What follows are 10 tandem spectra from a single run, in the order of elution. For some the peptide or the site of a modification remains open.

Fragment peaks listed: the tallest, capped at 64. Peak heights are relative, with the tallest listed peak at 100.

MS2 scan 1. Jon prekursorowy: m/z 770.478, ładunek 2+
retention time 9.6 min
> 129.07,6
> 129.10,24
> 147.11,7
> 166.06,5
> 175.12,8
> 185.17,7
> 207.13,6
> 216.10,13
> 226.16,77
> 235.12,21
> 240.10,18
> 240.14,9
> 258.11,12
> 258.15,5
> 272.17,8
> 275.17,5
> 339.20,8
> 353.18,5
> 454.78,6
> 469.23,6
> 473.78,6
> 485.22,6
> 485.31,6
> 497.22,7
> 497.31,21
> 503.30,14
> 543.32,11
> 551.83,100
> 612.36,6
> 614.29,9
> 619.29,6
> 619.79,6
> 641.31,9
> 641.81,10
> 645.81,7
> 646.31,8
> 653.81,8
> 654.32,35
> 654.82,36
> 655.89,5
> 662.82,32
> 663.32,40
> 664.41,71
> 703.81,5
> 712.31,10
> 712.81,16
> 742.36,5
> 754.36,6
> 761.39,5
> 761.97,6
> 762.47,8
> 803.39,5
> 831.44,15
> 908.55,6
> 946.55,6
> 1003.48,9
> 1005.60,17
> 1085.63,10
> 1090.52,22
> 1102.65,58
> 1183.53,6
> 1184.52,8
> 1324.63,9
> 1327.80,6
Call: LVPKPPPAKPSRPR, 99%
Marked peaks:
175.12,y1
185.17,a2
272.17,y2
454.78,y8^2
503.30,y9^2
543.32,y10-NH3^2
551.83,y10^2
612.36,y5
655.89,y12-NH3^2
664.41,y12^2
761.97,prec-NH3^2
762.47,prec-NH3^2+i
908.55,y8
1005.60,y9
1085.63,y10-NH3
1102.65,y10
1327.80,y12

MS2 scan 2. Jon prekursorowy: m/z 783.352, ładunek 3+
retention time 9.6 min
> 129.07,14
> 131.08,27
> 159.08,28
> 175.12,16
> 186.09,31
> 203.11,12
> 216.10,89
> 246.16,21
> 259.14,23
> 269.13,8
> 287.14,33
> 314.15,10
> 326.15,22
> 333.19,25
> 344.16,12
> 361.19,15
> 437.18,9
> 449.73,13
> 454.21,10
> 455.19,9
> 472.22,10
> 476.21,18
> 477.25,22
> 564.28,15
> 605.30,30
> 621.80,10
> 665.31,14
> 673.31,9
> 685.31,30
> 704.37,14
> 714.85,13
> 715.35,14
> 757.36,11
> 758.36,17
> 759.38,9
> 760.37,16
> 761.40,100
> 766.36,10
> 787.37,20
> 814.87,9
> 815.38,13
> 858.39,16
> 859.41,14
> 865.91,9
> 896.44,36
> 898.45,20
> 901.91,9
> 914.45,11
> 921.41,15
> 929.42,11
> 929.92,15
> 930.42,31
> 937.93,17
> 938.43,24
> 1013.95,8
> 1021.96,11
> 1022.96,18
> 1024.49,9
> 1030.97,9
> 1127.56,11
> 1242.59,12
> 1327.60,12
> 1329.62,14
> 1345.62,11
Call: none found

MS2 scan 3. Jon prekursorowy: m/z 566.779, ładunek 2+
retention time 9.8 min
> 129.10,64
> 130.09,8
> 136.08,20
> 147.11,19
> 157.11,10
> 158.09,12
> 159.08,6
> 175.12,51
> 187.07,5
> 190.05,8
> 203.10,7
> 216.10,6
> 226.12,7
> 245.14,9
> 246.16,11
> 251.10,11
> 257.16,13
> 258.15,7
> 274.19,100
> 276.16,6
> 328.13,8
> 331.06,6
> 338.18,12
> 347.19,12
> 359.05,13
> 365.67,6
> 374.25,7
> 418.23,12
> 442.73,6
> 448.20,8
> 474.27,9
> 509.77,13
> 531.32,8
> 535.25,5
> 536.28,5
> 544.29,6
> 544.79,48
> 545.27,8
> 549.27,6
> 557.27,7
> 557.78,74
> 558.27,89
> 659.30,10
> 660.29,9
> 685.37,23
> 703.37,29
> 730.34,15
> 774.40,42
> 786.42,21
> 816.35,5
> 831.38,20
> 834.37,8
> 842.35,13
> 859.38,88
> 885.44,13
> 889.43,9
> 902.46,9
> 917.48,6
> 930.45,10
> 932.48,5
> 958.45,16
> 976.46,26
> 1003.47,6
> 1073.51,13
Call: RSCTPNAEVR, 99%
Marked peaks:
157.11,y1-H2O
158.09,y1-NH3
175.12,y1
257.16,y2-NH3
274.19,y2
365.67,b7^2
448.20,b4
474.27,y4
557.78,prec-H2O^2
558.27,prec-NH3^2
659.30,b6
685.37,y6
730.34,b7
786.42,y7
831.38,a8
842.35,b8-NH3
859.38,b8
889.43,y8
930.45,a9
958.45,b9
976.46,y9

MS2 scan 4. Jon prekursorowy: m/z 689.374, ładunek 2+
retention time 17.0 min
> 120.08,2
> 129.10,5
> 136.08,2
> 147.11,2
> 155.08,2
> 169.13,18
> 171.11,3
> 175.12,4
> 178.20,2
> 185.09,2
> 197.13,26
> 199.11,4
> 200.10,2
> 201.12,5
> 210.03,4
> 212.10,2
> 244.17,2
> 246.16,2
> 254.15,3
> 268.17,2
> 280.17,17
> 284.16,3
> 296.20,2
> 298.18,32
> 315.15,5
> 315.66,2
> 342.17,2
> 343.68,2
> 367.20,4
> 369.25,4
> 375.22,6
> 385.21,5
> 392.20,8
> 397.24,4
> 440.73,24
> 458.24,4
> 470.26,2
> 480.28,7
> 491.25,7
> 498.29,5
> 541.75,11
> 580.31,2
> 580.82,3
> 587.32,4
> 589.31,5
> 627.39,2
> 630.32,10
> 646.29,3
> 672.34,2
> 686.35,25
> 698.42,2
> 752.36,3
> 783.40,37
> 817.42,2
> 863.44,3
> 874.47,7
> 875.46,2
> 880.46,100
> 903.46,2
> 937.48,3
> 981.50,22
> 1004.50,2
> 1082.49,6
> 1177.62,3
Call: LSPVTPPPPNSGSK, 99%
Marked peaks:
129.10,y1-H2O
147.11,y1
169.13,internal-PV-CO
171.11,internal-TP-CO
185.09,internal-SP
197.13,internal-PV
199.11,internal-TP
201.12,b2
212.10,internal-PN
280.17,b3-H2O
284.16,internal-SPV
298.18,b3
343.68,y7^2
369.25,a4
385.21,internal-SPVT
392.20,y8^2
397.24,b4
440.73,y9^2
480.28,b5-H2O
491.25,y10^2
498.29,b5
580.31,y12-H2O^2
580.82,y12-H2O^2+i
589.31,y12^2
686.35,y7
783.40,y8
880.46,y9
981.50,y10
1177.62,y12

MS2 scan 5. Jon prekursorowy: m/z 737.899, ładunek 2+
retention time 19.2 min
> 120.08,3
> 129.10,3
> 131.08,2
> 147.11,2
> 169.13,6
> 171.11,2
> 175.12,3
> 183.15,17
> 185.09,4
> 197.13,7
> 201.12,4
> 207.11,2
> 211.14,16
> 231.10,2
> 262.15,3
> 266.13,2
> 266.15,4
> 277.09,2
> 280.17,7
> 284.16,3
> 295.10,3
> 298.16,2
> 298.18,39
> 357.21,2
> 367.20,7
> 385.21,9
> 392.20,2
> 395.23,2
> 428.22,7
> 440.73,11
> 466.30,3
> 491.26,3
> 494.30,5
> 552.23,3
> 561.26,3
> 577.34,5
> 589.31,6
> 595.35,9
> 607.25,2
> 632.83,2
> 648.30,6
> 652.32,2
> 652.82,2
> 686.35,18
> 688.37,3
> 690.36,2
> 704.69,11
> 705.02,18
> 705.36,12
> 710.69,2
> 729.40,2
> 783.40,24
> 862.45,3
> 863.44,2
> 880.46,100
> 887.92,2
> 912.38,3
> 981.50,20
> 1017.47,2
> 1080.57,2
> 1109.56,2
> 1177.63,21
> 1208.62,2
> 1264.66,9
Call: PLSPVTPPPPNSGSK, 99%
Marked peaks:
129.10,y1-H2O
147.11,y1
169.13,internal-PV-CO
183.15,a2
185.09,internal-SP
197.13,internal-PV
201.12,internal-LS
211.14,b2
266.15,internal-SPV-H2O
280.17,b3-H2O
284.16,internal-SPV
298.18,b3
385.21,internal-SPVT
392.20,y8^2
395.23,b4
440.73,y9^2
466.30,a5
491.26,y10^2
494.30,b5
577.34,b6-H2O
589.31,y12^2
595.35,b6
632.83,y13^2
686.35,y7
783.40,y8
862.45,y9-H2O
863.44,y9-NH3
880.46,y9
981.50,y10
1080.57,y11
1177.63,y12
1264.66,y13

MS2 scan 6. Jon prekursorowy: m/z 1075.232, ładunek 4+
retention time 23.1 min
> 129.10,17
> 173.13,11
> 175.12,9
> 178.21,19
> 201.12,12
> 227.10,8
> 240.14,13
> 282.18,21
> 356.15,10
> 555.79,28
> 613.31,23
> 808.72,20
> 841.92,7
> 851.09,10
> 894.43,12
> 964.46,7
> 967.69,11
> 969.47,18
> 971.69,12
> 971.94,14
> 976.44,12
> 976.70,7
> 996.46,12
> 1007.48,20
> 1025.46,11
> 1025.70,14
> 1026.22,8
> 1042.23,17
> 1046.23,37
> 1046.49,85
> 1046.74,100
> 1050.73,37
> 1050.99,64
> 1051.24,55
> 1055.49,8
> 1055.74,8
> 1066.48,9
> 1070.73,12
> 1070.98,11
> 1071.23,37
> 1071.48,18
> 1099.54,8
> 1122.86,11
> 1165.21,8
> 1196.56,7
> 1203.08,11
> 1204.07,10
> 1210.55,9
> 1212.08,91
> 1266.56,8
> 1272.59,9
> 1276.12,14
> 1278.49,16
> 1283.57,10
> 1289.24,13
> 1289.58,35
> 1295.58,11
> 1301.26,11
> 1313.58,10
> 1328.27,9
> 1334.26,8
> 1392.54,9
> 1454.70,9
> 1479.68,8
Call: VTVS[Phospho]SDHEEVDNPEEKPEEEKEEVIDDQENLAHSRR, 40%; or VTVSS[Phospho]DHEEVDNPEEKPEEEKEEVIDDQENLAHSRR, 40%
Localization is not certain.
Marked peaks (first sequence):
173.13,a2
175.12,y1
201.12,b2
282.18,b3-H2O
356.15,internal-PEE
555.79,y9^2
613.31,y10^2
851.09,y21^3
969.47,y24^3
1007.48,y25^3
1050.73,prec-H3PO4^4
1050.99,prec-H3PO4^4+i
1051.24,prec-H3PO4^4+2i
1070.73,prec-H2O^4
1070.98,prec-NH3^4
1071.23,prec-NH3^4+i
1071.48,prec-NH3^4+2i
1210.55,y30^3
1212.08,y20^2
1276.12,y21^2
1278.49,b11
1392.54,b12

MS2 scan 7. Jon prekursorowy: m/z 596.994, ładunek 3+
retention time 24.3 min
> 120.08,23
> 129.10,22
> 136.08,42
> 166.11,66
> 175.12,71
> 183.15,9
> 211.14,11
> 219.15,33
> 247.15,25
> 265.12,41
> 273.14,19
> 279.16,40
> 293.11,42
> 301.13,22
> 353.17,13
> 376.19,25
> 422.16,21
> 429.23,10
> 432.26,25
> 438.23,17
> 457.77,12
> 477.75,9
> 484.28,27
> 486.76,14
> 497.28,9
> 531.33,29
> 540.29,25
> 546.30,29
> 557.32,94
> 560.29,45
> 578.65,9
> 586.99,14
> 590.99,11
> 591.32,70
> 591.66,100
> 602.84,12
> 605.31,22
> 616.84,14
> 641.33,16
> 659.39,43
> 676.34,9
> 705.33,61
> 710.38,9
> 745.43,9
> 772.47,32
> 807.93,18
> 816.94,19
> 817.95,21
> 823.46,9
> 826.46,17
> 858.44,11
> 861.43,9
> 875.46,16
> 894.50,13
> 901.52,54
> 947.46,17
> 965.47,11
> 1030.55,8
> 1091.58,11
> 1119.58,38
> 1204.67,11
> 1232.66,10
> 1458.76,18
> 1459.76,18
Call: HYIR[Methyl]FGSPFIPERR, 85%
Marked peaks:
120.08,immonium F
136.08,immonium Y
166.11,y2^2
175.12,y1
183.15,internal-IP-CO
211.14,internal-IP
273.14,a2
279.16,y4^2
301.13,b2
429.23,b7-H2O^2
438.23,b7^2
457.77,y7^2
477.75,b8-H2O^2
486.76,b8^2
540.29,y4-NH3
557.32,y4
560.29,b9^2
590.99,prec-H2O^3
591.32,prec-NH3^3
591.66,prec-NH3^3+i
616.84,b10^2
807.93,b13^2
817.95,y13-NH3^2
826.46,y13^2
875.46,b7
1091.58,a9
1119.58,b9
1204.67,a10
1232.66,b10
1458.76,b12
1459.76,b12+i

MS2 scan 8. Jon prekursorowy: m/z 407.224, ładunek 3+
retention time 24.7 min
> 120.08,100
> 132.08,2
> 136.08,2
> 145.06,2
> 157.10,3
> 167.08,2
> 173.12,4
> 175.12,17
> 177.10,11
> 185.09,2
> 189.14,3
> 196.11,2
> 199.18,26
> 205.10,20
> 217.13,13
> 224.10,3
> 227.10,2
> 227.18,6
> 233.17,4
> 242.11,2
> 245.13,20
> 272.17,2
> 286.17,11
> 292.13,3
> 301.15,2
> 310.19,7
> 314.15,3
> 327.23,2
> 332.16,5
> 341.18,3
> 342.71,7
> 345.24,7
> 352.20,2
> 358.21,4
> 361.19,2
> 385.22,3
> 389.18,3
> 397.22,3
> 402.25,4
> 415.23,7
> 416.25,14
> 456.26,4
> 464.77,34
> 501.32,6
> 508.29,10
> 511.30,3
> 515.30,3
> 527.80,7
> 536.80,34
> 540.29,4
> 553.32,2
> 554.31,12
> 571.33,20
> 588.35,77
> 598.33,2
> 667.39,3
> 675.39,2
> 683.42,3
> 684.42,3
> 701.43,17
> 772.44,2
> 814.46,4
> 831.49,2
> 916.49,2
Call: FGSPFIPER[Methyl]R, 80%; or FGSPFIPERR[Methyl], 5%
Localization is not certain.
Marked peaks (first sequence):
120.08,immonium F
145.06,internal-GS
157.10,internal-SP-CO
167.08,internal-SP-H2O
173.12,y2^2
175.12,y1
177.10,a2
185.09,internal-SP
205.10,b2
217.13,internal-PF-CO
224.10,internal-GSP-H2O
227.10,internal-PE
242.11,internal-GSP
245.13,internal-PF
286.17,y4^2
292.13,b3
310.19,y7^3
314.15,internal-SPF-H2O
327.23,y2-H2O
332.16,internal-SPF
342.71,y5^2
345.24,y2
358.21,internal-PFI
361.19,a4
389.18,b4
397.22,internal-PER[Methyl]
416.25,y6^2
464.77,y7^2
508.29,y8^2
527.80,y9-H2O^2
536.80,y9^2
553.32,y4-H2O
554.31,y4-NH3
571.33,y4
667.39,y5-NH3
684.42,y5
814.46,y6-NH3
831.49,y6

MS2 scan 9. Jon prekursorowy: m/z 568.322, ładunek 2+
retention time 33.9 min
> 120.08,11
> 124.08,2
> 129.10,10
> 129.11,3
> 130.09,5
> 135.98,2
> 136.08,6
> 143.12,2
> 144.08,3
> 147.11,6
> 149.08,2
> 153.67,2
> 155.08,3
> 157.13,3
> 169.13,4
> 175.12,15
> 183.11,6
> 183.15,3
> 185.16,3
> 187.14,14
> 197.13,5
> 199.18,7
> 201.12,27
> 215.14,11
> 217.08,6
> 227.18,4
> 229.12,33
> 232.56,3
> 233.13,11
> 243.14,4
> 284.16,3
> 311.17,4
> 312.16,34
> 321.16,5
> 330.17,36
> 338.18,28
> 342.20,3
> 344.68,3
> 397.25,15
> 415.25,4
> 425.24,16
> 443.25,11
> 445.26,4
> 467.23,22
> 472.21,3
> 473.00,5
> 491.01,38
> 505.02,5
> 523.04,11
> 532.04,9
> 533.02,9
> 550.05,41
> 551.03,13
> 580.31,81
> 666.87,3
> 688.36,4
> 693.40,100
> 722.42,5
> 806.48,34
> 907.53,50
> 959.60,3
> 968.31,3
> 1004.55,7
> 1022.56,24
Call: LDTLIIEYR, 99%
Marked peaks:
136.08,immonium Y
175.12,y1
187.14,internal-TL-CO
197.13,internal-TL-H2O
199.18,internal-LI-CO
201.12,a2
215.14,internal-TL
217.08,internal-DT
227.18,internal-LI
229.12,b2
243.14,internal-IE
312.16,b3-H2O
321.16,y2-NH3
330.17,b3
338.18,y2
415.25,a4
425.24,b4-H2O
443.25,b4
445.26,y7-H2O^2
467.23,y3
580.31,y4
693.40,y5
806.48,y6
907.53,y7
1004.55,y8-H2O
1022.56,y8

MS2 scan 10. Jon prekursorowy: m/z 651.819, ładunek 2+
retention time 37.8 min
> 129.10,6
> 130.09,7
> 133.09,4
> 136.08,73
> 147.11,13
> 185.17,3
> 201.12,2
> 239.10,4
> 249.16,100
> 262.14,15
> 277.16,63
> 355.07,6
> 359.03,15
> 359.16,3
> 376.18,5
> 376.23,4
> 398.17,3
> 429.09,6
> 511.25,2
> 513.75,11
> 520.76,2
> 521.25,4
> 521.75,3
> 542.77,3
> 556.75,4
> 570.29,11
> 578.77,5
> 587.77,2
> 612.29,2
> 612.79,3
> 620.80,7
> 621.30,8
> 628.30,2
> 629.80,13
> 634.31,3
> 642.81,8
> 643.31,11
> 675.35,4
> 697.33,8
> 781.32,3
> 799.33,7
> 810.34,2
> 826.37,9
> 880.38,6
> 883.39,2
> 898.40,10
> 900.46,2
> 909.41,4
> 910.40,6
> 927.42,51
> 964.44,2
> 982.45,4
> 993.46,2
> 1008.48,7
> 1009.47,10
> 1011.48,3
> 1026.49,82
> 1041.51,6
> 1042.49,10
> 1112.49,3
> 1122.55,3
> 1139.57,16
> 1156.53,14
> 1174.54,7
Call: YLVTEWLNDK plus a sodium ion in place of a proton (+21.982 Da), site not determined, 90%
Marked peaks:
129.10,y1-H2O
130.09,y1-NH3
136.08,immonium Y
147.11,y1
201.12,internal-VT
249.16,a2
262.14,y2
277.16,b2
359.16,y3-NH3
376.18,y3
376.23,b3
513.75,y8^2
570.29,y9^2
628.30,b5
642.81,prec-H2O^2
643.31,prec-NH3^2
675.35,y5
826.37,y6
909.41,y7-H2O
910.40,y7-NH3
927.42,y7
1008.48,y8-H2O
1009.47,y8-NH3
1026.49,y8
1041.51,b8
1122.55,y9-NH3
1139.57,y9
1156.53,b9

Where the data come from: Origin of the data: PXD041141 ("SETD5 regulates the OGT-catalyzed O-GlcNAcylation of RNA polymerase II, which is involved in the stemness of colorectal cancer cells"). The sample was obtained from Homo sapiens. Cleaved with trypsin. MS/MS on Orbitrap Fusion Lumos, fragmentation by HCD.